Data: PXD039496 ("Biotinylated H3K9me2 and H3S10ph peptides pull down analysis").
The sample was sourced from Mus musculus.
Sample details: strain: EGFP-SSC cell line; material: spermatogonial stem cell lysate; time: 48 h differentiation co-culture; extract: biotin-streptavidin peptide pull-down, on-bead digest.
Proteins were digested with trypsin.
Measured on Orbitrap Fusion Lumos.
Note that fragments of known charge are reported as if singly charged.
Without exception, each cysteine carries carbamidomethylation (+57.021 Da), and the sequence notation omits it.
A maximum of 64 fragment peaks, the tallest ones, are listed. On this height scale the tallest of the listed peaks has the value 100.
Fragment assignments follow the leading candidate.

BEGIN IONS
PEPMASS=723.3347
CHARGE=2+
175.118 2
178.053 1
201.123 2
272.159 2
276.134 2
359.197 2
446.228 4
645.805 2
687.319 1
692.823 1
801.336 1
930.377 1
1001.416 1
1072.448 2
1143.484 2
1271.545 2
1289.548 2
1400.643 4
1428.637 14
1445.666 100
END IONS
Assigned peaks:
175.12,y1 +R
1289.55,y11
801.34,b6
930.38,b7 +E
1001.42,b8 +A
1072.45,b9 +A
1143.48,b10 +A
1271.55,b11 +Q
1445.67,precursor
Top candidate: RQEEEEEAAAQR
Probability correct: 90%
Molecular formula: C56H92N20O25 | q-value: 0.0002 | Protein match: 28S rRNA (uridine-N(3))-methyltransferase (Spout1, Q3UHX9) | Measured neutral mass: 1444.655 Da